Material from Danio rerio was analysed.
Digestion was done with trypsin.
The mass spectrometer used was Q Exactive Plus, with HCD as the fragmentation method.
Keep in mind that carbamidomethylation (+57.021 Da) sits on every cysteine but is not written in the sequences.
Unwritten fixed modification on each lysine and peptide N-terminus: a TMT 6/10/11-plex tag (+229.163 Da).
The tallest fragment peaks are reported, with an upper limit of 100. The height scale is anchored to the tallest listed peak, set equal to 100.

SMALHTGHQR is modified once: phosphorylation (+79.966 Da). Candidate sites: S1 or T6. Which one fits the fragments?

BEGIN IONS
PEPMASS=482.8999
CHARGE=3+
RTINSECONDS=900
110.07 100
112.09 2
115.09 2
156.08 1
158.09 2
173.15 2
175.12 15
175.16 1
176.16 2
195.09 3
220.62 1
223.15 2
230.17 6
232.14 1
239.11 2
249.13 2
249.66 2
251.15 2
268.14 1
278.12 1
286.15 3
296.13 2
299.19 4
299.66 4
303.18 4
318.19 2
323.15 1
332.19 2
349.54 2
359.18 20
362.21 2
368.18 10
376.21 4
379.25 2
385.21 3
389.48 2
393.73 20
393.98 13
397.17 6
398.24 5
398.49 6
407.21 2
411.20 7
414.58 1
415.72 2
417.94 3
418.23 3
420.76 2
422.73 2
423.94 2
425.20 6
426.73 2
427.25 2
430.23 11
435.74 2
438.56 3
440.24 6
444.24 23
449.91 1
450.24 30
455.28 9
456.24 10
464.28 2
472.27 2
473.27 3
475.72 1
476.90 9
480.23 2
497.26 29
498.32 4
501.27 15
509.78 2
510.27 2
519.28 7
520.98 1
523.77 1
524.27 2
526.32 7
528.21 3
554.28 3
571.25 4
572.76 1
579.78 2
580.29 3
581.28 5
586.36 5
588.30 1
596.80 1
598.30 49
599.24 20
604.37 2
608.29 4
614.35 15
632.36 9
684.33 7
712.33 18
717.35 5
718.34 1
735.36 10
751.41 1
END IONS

For y5 at 598.30, b3 at 599.24 and b4 at 712.33, S1 gives a match and placement on T6 gives none. Site: S1. Peptide: S[+79.9663]MALHTGHQR.

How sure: 99%
What each peak is: {"110.07": "immonium H", "112.09": "immonium R-NH3", "158.09": "y1-NH3", "175.12": "y1", "195.09": "internal-GH", "220.62": "y3 2+", "223.15": "internal-LH-CO", "230.17": "tag ion", "239.11": "internal-HT", "249.13": "y4 2+", "251.15": "internal-LH", "278.12": "internal-HTG-H2O", "286.15": "y2-NH3", "296.13": "internal-HTG", "299.66": "y5 2+", "303.18": "y2", "323.15": "internal-GHQ", "359.18": "y6-H2O 2+", "368.18": "y6 2+", "376.21": "b5-H3PO4 2+", "397.17": "b1", "415.72": "y7-H2O 2+", "425.20": "b5 2+", "426.73": "b6-H3PO4 2+", "430.23": "b2-H3PO4", "440.24": "y3", "450.24": "prec-H3PO4 3+", "475.72": "b6 2+", "476.90": "prec-H2O 3+", "480.23": "y4-NH3", "497.26": "y4", "501.27": "b3-H3PO4", "523.77": "b8-H3PO4 2+", "524.27": "b8-H3PO4 2+ isotope", "528.21": "b2", "571.25": "a3", "572.76": "b8 2+", "580.29": "y5-H2O", "581.28": "y5-NH3", "598.30": "y5", "599.24": "b3", "614.35": "b4-H3PO4", "684.33": "a4", "712.33": "b4", "717.35": "y6-H2O", "735.36": "y6", "751.41": "b5-H3PO4"}